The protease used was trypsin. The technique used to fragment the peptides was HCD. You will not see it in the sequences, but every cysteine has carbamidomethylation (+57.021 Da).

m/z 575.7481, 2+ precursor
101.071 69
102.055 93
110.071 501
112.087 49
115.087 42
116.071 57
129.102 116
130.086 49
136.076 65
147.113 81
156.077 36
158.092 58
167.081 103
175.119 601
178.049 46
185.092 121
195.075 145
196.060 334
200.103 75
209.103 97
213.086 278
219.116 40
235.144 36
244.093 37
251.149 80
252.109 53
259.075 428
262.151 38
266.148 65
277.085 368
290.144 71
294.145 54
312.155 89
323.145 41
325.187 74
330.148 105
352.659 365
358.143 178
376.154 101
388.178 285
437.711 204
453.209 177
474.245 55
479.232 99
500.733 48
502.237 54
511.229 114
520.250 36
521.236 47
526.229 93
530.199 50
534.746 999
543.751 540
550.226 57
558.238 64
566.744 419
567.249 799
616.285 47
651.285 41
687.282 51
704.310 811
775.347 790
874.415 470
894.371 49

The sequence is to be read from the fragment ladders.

The neutral mass calculated from the precursor m/z 575.7481 and charge 2+ is 1149.482 Da.

y ladder as read from the C-terminus, with water plus a proton (19.018) as the base:
y1 175.119: +156.101 = R
y2 290.144: +115.025 = D
y3 453.209: +163.065 = Y
y4 567.249: +114.040 = N
y5 704.310: +137.061 = H
y6 775.347: +71.037 = A
y7 874.415: +99.068 = V
Mass difference, last y ion to MH+: 276.07 = a gap (could be E + M(+15.99), in either order)

The b ions, taken from the N-terminus, build up from a proton (1.007):
b2 277.085: +276.078 = a gap (could be E + M(+15.99), in either order)
b3 376.154: +99.069 = V

Combined: <gap 276.078>VAHNYDR. These steps give only the mass of each gap.

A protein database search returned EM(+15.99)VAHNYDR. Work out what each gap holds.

- EM(+15.99): calculated 276.078, observed 276.078
The peptide's calculated mass is 1149.487 Da.

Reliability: 99%
Marked peaks:
a1	102.055
immonium H	110.071
immonium R-NH3	112.087
immonium Y	136.076
y1-NH3	158.092
y1	175.119
int. AH	209.103
b2-CH4SO	213.086
int. HN	252.109
b2-H2O	259.075
b2	277.085
y2	290.144
b3-CH4SO	312.155
int. AHN	323.145
y5 2+	352.659
b3-H2O	358.143
b3	376.154
y6 2+	388.178
y7 2+	437.711
y3	453.209
y8-CH4SO 2+	479.232
y8 2+	511.229
b5-CH4SO	520.250
int. HNYD	530.199
prec-CH4SO 2+	543.751
y4-NH3	550.226
prec-H2O 2+	566.744
y4	567.249
y5-NH3	687.282
y5	704.310
y6	775.347
y7	874.415